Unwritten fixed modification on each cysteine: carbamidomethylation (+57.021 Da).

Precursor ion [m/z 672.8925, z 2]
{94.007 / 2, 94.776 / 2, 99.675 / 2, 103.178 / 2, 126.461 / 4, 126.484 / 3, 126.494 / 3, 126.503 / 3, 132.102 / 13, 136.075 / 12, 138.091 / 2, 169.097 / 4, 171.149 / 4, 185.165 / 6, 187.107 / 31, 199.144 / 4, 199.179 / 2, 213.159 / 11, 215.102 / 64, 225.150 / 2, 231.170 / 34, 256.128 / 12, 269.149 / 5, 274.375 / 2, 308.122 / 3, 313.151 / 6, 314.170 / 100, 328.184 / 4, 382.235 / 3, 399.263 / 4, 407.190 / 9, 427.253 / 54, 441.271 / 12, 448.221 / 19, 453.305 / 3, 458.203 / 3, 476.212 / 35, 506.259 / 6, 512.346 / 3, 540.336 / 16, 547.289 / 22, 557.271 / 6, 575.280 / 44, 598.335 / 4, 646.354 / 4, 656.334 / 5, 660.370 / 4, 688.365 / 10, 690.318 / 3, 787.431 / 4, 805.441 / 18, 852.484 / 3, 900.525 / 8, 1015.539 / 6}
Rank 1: DVVLLPASGYVVI
P(correct): 0.99
Competing matches: none found
Modifications: none
Calculated mass: 1343.7701 Da
Precursor error: +0.3 ppm
Organism: Sordaria macrospora
Measured neutral mass: 1343.770 Da
Residues whose order the peaks leave open: D1-V2, P6-G9
Assigned peaks:
{94.007 / 2 unknown, 94.776 / 2 unknown, 99.675 / 2 unknown, 103.178 / 2 unknown, 126.461 / 4 unknown, 126.484 / 3 unknown, 126.494 / 3 unknown, 126.503 / 3 unknown, 132.102 / 13 y1, 136.075 / 12 imm Y, 138.091 / 2 unknown, 169.097 / 4 int(PA), 171.149 / 4 int(VV-CO), 185.165 / 6 unknown, 187.107 / 31 a2, 199.144 / 4 int(VV), 199.179 / 2 unknown, 213.159 / 11 y2-H2O, 215.102 / 64 b2, 225.150 / 2 unknown, 231.170 / 34 y2, 256.128 / 12 int(PAS), 269.149 / 5 unknown, 274.375 / 2 unknown, 308.122 / 3 int(SGY), 313.151 / 6 int(PASG), 314.170 / 100 b3, 328.184 / 4 unknown, 382.235 / 3 unknown, 399.263 / 4 unknown, 407.190 / 9 int(SGYV), 427.253 / 54 b4, 441.271 / 12 unknown, 448.221 / 19 unknown, 453.305 / 3 unknown, 458.203 / 3 unknown, 476.212 / 35 int(PASGY), 506.259 / 6 unknown, 512.346 / 3 a5, 540.336 / 16 b5, 547.289 / 22 unknown, 557.271 / 6 unknown, 575.280 / 44 int(PASGYV), 598.335 / 4 unknown, 646.354 / 4 unknown, 656.334 / 5 unknown, 660.370 / 4 unknown, 688.365 / 10 unknown, 690.318 / 3 unknown, 787.431 / 4 y8-H2O, 805.441 / 18 y8, 852.484 / 3 b9, 900.525 / 8 y9-H2O, 1015.539 / 6 b10}

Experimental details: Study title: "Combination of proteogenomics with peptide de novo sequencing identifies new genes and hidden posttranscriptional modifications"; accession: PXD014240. Sampled organism(s): Sordaria macrospora. Experimental condition: strain: R19027 (wild type); genotype: wild type; genome: PRJNA391581; material: mycelium; time: 7 days; medium: BMM liquid medium; method: trypsin digestion, pH 8. Protease used: trypsin.